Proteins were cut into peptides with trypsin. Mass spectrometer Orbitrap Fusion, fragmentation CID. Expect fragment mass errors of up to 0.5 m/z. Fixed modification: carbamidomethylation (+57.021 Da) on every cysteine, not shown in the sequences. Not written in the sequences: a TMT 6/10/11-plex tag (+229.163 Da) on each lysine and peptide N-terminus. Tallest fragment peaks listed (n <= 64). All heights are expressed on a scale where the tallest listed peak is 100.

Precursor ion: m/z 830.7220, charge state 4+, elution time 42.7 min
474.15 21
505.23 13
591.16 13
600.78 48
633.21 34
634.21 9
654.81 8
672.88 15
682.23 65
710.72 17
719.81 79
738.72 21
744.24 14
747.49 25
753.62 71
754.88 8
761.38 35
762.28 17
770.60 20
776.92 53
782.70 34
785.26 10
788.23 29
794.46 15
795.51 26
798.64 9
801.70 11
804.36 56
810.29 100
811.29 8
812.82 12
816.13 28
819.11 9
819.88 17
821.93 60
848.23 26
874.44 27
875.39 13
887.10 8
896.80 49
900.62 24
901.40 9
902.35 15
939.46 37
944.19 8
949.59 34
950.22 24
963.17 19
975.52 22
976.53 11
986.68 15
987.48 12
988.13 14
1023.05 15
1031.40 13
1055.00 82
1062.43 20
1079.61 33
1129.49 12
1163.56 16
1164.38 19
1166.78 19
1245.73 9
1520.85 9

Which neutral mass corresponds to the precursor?
Evaluating 4 × (m/z − 1.00728) gives 3318.859 Da.

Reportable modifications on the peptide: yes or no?
Nope.

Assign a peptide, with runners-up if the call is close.
EDKPTTSKPGAPFITSTLQQAASTR - 99%

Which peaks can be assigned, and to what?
[(474.15, "b2"), (505.23, "y5"), (633.21, "y6"), (634.21, "y6 isotope"), (682.23, "b13 3+"), (719.81, "b14 3+"), (753.62, "b15 3+"), (761.38, "y7"), (762.28, "y7 isotope"), (782.70, "b16 3+"), (816.13, "y16-H2O 2+ or b17 3+"), (874.44, "y8"), (875.39, "y8 isotope"), (896.80, "b19 3+"), (900.62, "b11 2+ or a4"), (939.46, "b20 3+"), (963.17, "b21 3+"), (975.52, "y9"), (976.53, "y9 isotope"), (986.68, "b22 3+"), (988.13, "y24 3+"), (1023.05, "b13 2+"), (1062.43, "y10"), (1079.61, "b14 2+"), (1129.49, "b15 2+"), (1163.56, "y11"), (1164.38, "b16-H2O 2+"), (1520.85, "y14")]

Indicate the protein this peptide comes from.
DNA topoisomerase 1 (topA, P06612), residues 272 to 296.